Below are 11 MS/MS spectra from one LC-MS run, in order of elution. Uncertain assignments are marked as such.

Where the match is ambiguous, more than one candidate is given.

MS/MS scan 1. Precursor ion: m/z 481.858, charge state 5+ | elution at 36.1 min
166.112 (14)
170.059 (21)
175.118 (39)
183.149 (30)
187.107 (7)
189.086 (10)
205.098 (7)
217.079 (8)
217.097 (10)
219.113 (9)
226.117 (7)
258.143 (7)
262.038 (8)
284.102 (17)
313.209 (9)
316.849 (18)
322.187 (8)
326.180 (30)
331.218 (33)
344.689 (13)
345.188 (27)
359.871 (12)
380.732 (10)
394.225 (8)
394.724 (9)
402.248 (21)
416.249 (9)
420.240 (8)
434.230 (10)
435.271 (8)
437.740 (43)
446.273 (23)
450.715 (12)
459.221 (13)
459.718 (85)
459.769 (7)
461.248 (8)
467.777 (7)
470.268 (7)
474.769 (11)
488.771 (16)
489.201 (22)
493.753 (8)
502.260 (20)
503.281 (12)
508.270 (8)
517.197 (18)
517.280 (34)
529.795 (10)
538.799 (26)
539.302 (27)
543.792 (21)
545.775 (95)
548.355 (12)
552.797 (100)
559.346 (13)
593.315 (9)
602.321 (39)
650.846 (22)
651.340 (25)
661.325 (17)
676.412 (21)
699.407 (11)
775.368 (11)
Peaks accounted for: 166.112: y2²⁺; 175.118: y1; 187.107: internal-SV; 189.086: internal-TD-CO; 217.079: internal-TD; 226.117: internal-GAP; 313.209: y2-H2O; 322.187: internal-ALH; 326.180: b9³⁺; 331.218: y2; 344.689: y5²⁺; 345.188: b10³⁺; 394.225: y6²⁺; 394.724: y6²⁺ M+1; 420.240: b8²⁺; 434.230: y11³⁺; 437.740: y7²⁺; 488.771: b9²⁺; 493.753: y8-NH3²⁺; 502.260: y8²⁺; 508.270: b10-H2O²⁺; 517.280: b10²⁺; 543.792: b11-H2O²⁺; 545.775: y9²⁺; 552.797: b11²⁺; 593.315: y10-H2O²⁺; 602.321: y10²⁺; 650.846: y11²⁺
Top hit: GTDKRPALHGAPLSESVIEDRR at M+1, 99%

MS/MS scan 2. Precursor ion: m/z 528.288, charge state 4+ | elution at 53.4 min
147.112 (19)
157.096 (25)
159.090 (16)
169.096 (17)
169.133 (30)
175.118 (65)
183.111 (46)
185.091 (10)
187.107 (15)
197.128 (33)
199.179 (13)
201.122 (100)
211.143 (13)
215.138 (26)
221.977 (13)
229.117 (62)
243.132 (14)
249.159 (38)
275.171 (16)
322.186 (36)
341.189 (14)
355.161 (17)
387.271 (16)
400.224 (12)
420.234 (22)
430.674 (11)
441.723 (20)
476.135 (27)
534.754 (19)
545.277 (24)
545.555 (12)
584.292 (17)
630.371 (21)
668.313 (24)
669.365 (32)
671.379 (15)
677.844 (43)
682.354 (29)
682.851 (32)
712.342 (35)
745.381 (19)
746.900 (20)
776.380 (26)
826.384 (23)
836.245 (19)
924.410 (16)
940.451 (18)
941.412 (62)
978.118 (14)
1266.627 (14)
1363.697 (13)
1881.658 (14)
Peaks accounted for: 175.118: y1; 201.122: a2; 229.117: b2; 441.723: y7²⁺; 534.754: y9²⁺; 584.292: y10²⁺; 682.354: y12²⁺; 682.851: y12²⁺ M+1; 745.381: y6; 1266.627: y11; 1363.697: y12
Top hit: VEIYLKPVVEGHEQEALR at M+1, 90%

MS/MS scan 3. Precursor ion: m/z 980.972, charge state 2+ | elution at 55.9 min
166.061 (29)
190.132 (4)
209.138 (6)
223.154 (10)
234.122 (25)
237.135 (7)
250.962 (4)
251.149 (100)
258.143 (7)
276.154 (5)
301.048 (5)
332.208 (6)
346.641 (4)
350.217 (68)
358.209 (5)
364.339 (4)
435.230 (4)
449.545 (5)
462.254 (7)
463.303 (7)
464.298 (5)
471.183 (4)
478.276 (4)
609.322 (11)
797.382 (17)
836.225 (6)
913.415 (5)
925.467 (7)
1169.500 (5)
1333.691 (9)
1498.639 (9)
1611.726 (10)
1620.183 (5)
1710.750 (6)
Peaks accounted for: 209.138: internal-HV-CO; 223.154: a2; 237.135: internal-HV; 251.149: b2; 258.143: y2-H2O; 276.154: y2; 332.208: b3-H2O; 350.217: b3; 462.254: y4; 463.303: b4; 609.322: y5; 797.382: y7; 1169.500: y10; 1498.639: y14; 1611.726: y15
Top hit: IHVIGASNEQN[+0.9840]GMFSVEK, 85%; or another sequence or form, 15%

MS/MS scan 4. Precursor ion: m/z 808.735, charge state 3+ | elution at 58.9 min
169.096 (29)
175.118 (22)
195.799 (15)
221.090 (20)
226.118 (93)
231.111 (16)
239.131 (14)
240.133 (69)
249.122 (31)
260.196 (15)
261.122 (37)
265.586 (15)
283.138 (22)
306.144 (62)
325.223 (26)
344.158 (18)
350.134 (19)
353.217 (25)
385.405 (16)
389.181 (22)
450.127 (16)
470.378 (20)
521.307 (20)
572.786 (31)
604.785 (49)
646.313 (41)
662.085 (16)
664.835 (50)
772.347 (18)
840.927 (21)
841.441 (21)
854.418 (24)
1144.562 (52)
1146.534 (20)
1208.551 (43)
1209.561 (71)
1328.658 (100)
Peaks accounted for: 175.118: y1; 221.090: b2; 240.133: internal-APA; 344.158: y3-NH3; 350.134: b3; 353.217: internal-PAAI; 521.307: internal-PAPAAI; 646.313: y6; 664.835: y12²⁺; 840.927: y16²⁺; 854.418: y8; 1328.658: y12
Top hit: YGEPQPAPAAIPYTIHAPTSGER at M+1, 90%

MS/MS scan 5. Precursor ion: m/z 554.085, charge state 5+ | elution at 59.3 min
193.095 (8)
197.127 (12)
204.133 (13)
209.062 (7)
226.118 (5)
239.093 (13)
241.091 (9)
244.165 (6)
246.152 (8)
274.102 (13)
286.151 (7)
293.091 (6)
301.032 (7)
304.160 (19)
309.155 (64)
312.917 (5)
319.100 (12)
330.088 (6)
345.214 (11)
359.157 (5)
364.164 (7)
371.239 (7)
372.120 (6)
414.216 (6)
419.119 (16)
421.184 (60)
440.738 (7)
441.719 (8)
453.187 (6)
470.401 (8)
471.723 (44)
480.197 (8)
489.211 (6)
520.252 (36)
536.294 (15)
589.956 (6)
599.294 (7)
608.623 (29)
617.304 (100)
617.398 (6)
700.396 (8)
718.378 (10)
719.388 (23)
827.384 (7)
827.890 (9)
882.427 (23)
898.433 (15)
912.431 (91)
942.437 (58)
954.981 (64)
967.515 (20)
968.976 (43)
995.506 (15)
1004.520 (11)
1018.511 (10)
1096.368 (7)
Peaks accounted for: 197.127: internal-PV; 204.133: y2; 286.151: internal-RE; 309.155: y6²⁺; 364.164: y3; 371.239: a3; 421.184: y4; 471.723: b7²⁺; 520.252: y5; 536.294: b4; 608.623: b15³⁺; 617.304: y6; 827.384: b13²⁺; 827.890: b13²⁺ M+1; 912.431: b15²⁺; 942.437: b7; 968.976: b16²⁺; 1018.511: b17²⁺
Top hit: IREHYQDPEAEREIGIVLPVGC[+57.0215]GK at M+1, 99%

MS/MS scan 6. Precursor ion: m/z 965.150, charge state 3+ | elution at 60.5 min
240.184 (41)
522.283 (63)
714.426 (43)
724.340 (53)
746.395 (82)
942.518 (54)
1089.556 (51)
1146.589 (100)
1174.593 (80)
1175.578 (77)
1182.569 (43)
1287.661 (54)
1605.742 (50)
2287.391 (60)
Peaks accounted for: 522.283: b9²⁺; 714.426: y6; 724.340: y13²⁺; 746.395: b6; 942.518: b8; 1089.556: y9; 1146.589: y10; 1174.593: b10; 1605.742: y15
Top hit: RLGYQQPVTMISADDAGPYDRPNISK at M+1, 90%

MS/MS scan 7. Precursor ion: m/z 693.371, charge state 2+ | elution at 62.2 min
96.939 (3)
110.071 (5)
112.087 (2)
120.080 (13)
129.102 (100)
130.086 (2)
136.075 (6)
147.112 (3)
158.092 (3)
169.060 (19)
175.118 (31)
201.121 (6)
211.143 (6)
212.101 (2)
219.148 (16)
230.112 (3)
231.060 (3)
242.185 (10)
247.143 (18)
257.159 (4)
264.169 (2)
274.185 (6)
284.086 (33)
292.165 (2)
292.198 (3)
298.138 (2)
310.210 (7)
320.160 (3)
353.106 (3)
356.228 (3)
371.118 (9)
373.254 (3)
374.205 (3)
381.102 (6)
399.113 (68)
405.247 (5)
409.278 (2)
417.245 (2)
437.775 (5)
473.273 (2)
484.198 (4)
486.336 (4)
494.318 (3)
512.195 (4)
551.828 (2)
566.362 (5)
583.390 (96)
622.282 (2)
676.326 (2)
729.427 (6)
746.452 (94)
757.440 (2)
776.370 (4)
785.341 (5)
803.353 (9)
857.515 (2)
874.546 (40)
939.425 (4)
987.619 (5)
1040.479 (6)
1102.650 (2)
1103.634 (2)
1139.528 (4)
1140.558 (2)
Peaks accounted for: 112.087: immonium R-NH3; 136.075: immonium Y; 158.092: y1-NH3; 169.060: b2; 175.118: y1; 211.143: internal-PL; 231.060: internal-DD; 242.185: internal-LK; 257.159: y2-NH3; 264.169: internal-KY-CO; 274.185: y2; 284.086: b3; 292.165: internal-KY; 310.210: internal-PLV; 356.228: y3-NH3; 371.118: a4; 373.254: y3; 374.205: internal-YPL; 381.102: b4-H2O; 399.113: b4; 405.247: internal-LKY; 409.278: internal-PLVV; 437.775: y7²⁺; 473.273: internal-YPLV; 484.198: a5; 486.336: y4; 494.318: y8²⁺; 512.195: b5; 551.828: y9²⁺; 566.362: y5-NH3; 583.390: y5; 622.282: b6-H2O; 729.427: y6-NH3; 746.452: y6; 785.341: b7-H2O; 803.353: b7; 857.515: y7-NH3; 874.546: y7; 1102.650: y9
Top hit: AN[-17.0265]DDLKYPLVVR, 75%; or another sequence or form, 25%

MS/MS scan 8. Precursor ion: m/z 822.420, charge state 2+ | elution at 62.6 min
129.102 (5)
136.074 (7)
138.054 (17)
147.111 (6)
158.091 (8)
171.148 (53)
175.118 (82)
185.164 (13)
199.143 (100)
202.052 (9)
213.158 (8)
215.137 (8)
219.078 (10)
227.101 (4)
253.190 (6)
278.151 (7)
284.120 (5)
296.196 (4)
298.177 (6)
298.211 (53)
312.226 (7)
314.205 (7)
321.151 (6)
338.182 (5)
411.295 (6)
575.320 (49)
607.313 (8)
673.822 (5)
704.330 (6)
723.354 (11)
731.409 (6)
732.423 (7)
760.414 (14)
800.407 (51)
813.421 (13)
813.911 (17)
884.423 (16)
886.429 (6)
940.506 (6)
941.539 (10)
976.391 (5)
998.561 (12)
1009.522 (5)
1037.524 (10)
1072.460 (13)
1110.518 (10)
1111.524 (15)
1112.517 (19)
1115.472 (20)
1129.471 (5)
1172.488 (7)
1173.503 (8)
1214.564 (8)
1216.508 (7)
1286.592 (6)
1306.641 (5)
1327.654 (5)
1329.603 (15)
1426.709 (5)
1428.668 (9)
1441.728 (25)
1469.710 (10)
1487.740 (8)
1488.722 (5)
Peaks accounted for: 136.074: immonium Y; 158.091: y1-NH3; 171.148: a2; 175.118: y1; 185.164: internal-VI-CO; 199.143: b2; 213.158: internal-VI; 215.137: internal-IT; 296.196: internal-VIT-H2O; 298.211: b3; 312.226: internal-VVI; 314.205: internal-VIT; 321.151: y2-NH3; 338.182: y2; 411.295: b4; 607.313: y5; 673.822: y11²⁺; 704.330: y6-NH3; 723.354: y12²⁺; 732.423: a7; 760.414: b7; 813.421: precursor-H2O²⁺; 813.911: precursor-NH3²⁺; 884.423: y7; 1009.522: a9; 1037.524: b9; 1115.472: y9-NH3; 1216.508: y10-NH3; 1306.641: b12; 1329.603: y11-NH3; 1428.668: y12-NH3; 1441.728: a13; 1469.710: b13
Top hit: VVVITPEYNPTAYR with a sodium ion in place of a proton (+21.982 Da); the site is not settled, 90%

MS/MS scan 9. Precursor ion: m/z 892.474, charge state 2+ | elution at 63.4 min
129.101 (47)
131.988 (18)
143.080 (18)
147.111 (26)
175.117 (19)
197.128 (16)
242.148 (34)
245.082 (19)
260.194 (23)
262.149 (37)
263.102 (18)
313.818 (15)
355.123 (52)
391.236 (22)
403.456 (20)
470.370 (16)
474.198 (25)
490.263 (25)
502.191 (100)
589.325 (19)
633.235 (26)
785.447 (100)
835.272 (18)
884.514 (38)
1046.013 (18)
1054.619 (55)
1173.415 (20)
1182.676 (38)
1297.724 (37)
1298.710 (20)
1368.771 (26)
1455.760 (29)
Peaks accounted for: 143.080: b2; 175.117: y1; 197.128: internal-VP; 242.148: b3; 262.149: y2; 490.263: y4; 589.325: y5; 785.447: y7; 884.514: y8; 1054.619: y10; 1182.676: y12; 1455.760: y15
Top hit: AAVSSAN[+0.9840]GAGLVPVVVESR, 99%

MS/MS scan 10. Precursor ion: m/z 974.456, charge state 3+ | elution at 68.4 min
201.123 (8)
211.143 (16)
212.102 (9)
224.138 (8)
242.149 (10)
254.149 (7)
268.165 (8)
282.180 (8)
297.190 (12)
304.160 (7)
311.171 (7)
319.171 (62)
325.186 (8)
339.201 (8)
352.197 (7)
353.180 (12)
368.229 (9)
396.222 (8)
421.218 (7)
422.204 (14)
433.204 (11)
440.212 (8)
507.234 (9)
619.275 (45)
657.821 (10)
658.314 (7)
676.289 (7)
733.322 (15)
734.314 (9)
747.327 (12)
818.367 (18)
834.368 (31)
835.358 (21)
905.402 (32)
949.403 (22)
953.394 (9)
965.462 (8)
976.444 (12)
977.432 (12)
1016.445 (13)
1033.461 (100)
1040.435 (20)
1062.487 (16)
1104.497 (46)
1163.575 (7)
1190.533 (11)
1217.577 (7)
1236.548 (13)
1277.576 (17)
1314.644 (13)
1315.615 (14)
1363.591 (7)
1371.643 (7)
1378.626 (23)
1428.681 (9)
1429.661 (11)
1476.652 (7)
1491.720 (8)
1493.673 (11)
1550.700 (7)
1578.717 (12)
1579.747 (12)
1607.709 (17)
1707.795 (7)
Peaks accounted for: 201.123: internal-SL; 211.143: internal-PI; 212.102: internal-GGP; 242.149: internal-IAG; 254.149: internal-PVG; 268.165: internal-GPI; 282.180: internal-PIA; 319.171: y3; 325.186: internal-LGGP; 339.201: internal-GPIA; 421.218: internal-HSPV; 619.275: y6; 657.821: y14²⁺; 733.322: y7; 834.368: y8; 905.402: y9; 953.394: b9; 976.444: y10; 1016.445: y11-NH3; 1033.461: y11; 1040.435: b10; 1104.497: y12; 1217.577: y13; 1236.548: b12; 1314.644: y14; 1363.591: b14-NH3; 1371.643: y15; 1428.681: y16; 1476.652: b15-NH3; 1493.673: b15; 1550.700: b16; 1607.709: b17
Top hit: NSEGDLAQ[+0.9840]HSPVGSLGGPIAGAATNGQDGSR, 40%; or N[+0.9840]SEGDLAQHSPVGSLGGPIAGAATNGQDGSR, 35%; or another sequence or form, 25%
Too few site-determining ions to place the modification firmly.

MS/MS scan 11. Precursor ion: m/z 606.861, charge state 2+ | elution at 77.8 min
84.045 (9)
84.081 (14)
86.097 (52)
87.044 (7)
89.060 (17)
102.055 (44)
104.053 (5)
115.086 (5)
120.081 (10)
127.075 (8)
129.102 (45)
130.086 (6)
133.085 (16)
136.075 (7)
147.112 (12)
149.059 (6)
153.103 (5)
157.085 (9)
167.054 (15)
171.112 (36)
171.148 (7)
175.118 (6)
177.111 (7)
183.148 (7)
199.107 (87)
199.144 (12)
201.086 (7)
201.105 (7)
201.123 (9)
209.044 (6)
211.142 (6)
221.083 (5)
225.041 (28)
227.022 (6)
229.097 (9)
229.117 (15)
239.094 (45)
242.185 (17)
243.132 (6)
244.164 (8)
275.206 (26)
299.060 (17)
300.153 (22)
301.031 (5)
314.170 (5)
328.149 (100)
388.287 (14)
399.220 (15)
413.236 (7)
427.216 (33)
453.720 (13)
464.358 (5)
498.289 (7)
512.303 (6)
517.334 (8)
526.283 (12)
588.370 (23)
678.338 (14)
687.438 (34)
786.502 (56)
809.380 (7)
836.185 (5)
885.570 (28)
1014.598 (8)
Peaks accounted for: 84.045: immonium E-H2O; 84.081: immonium K-NH3; 86.097: immonium L/I; 102.055: immonium E; 129.102: y1-H2O; 130.086: y1-NH3; 147.112: y1; 171.112: a2; 171.148: internal-VV-CO; 199.107: b2; 199.144: internal-VV; 201.086: internal-AE; 201.123: internal-VE-CO; 229.117: internal-VE; 242.185: internal-LK; 243.132: internal-EL; 275.206: y2; 300.153: a3; 314.170: internal-AEL; 328.149: b3; 388.287: y3; 399.220: a4; 413.236: internal-VAEL; 427.216: b4; 498.289: a5; 517.334: y4; 526.283: b5; 588.370: y5; 687.438: y6; 786.502: y7; 885.570: y8
Top hit: [+27.9949]-AVEVVVAELKK, 85%; or another sequence or form, 15%

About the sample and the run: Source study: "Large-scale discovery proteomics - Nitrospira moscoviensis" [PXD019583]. The sample is from Nitrospira moscoviensis. Conditions of this sample: run type: fraction series; strain: M-1; genome: NZ_CP011801.1; material: cells; medium: NOB mineral salts medium with nitrite; setting: membrane bioreactor, steady state; extract: soluble protein fraction, high pH reversed-phase fractionated; fraction: high pH fraction 4. Digestion enzyme: trypsin. MS/MS acquired on Q Exactive.